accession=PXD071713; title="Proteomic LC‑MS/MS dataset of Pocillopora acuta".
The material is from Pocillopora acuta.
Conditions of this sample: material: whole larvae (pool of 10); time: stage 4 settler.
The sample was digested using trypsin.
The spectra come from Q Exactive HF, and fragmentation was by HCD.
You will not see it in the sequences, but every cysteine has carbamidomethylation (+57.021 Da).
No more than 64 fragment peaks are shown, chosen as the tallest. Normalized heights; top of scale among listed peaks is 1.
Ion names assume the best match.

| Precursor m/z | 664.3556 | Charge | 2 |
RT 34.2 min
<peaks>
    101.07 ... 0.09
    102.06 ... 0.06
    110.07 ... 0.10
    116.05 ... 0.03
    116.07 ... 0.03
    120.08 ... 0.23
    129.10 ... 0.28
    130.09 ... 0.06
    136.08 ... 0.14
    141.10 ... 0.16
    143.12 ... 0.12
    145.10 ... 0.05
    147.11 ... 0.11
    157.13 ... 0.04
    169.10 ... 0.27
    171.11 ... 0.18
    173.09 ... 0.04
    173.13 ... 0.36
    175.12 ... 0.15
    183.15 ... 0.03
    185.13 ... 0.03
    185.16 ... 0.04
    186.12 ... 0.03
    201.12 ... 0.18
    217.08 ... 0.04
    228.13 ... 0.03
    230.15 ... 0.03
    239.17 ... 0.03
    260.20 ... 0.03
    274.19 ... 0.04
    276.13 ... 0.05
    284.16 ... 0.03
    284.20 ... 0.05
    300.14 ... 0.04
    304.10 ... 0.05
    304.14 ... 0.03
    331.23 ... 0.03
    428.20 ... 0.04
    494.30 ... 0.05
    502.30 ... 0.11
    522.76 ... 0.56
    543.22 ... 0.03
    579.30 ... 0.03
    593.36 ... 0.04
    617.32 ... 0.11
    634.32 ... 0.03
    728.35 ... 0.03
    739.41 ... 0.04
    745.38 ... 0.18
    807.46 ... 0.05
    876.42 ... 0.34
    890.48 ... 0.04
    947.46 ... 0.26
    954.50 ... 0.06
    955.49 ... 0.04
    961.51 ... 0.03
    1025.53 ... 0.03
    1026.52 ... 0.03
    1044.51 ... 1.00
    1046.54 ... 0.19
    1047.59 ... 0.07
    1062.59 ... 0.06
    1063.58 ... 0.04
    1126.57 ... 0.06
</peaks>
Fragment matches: 175.12 -> y1, 274.19 -> y2, 502.30 -> y4, 617.32 -> y5, 745.38 -> y6, 876.42 -> y7, 947.46 -> y8, 1044.51 -> y9, 522.76 -> y9++, 579.30 -> y10++, 171.11 -> b2, 284.20 -> b3, 728.35 -> y6-NH3, 143.12 -> a2, 141.10 -> internal PA-CO, 169.10 -> internal PA, 300.14 -> internal PAM, 428.20 -> internal PAMQ, 543.22 -> internal PAMQD, 101.07 -> imm(Q), 102.06 -> imm(E)
Candidates, best first:
* GLIPAMQDEVVR (prob. 99%)
Elemental formula: C57H98N16O18S; Calculated mass: 1326.6966 Da; Error: +0.1 ppm; Explained intensity: 56%; Cleavages seen: 9 of 11; Protein match: EF-hand domain-containing protein (pdam_00003990, A0A3M6TE70)
Probably co-isolated: TVTAM(ox)DVVYALK (2+), giving 147.11 -> y1, 201.12 -> b2, 260.20 -> y2, 331.23 -> y3, 494.30 -> y4, 593.36 -> y5, 807.46 -> y7, 954.50 -> y8, 1126.57 -> y10